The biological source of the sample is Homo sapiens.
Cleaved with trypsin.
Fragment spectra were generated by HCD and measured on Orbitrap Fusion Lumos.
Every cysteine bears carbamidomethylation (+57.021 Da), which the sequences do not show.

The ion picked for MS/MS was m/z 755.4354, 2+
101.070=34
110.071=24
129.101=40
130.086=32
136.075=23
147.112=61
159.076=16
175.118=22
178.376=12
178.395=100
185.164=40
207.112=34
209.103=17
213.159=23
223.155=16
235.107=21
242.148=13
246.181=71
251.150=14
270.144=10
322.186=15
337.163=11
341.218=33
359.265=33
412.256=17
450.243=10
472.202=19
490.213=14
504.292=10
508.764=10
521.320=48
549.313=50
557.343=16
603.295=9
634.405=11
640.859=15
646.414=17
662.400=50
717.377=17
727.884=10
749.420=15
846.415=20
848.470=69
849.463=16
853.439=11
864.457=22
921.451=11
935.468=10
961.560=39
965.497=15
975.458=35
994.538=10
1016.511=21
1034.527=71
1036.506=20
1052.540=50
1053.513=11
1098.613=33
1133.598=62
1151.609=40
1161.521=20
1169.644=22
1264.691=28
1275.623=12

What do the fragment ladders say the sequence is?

The precursor, m/z 755.4354 with charge state 2+, has neutral mass 1508.856 Da.

The y-ion series, read from the C-terminus, with a start of 19.018 (water plus a proton):
y1 147.112: +128.094 = K
y2 246.181: +99.069 = V
y3 359.265: +113.084 = L/I
y(n) 646.414: +287.149 = possibly M + R (order not shown)
y(n) 848.470: +202.056 = possibly D + S (order not shown)
y(n) 961.560: +113.090 = L/I
y(n) 1098.613: +137.053 = H
y(n) 1169.644: +71.031 = A
Intact peptide (MH+) less the final y ion: 340.22 = a gap, not read here

b ladder from the N-terminus, baseline proton = 1.007:
b2 213.159: +212.152 = possibly L/I + V (order not shown)
b3 341.218: +128.059 = Q
b4 412.256: +71.038 = A
b5 549.313: +137.057 = H
b6 662.400: +113.087 = L/I
b7 749.420: +87.020 = S
b8 864.457: +115.037 = D
b9 965.497: +101.040 = T
b10 1052.540: +87.043 = S
b11 1151.609: +99.069 = V
b12 1264.691: +113.082 = L/I
Last b -> MH+ - H2O (whole peptide): 227.16 = possibly K + V (order not shown)

From these steps alone: [212.152 Da]QAHLSDTSVLVK. I and L are not distinguished.

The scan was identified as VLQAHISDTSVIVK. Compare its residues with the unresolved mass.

- VL: calculated 212.152, observed 212.152
Its calculated mass is 1508.856 Da, and the precursor gives 1508.856.

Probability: 99%
Fragment ions:
immonium Q 101.070
immonium H 110.071
y1-H2O 129.101
y1-NH3 130.086
y1 147.112
a2 185.164
AH internal 209.103
b2 213.159
HI-CO internal 223.155
LQ internal 242.148
y2 246.181
HI internal 251.150
AHI internal 322.186
QAH internal 337.163
b3 341.218
y3 359.265
b4 412.256
LQAH internal 450.243
a5 521.320
b5 549.313
a6 634.405
y6 646.414
b6 662.400
b7 749.420
y8 848.470
b8 864.457
y9 961.560
b9 965.497
b10-H2O 1034.527
b10 1052.540
y10 1098.613
b11-H2O 1133.598
b11 1151.609
y11 1169.644
b12 1264.691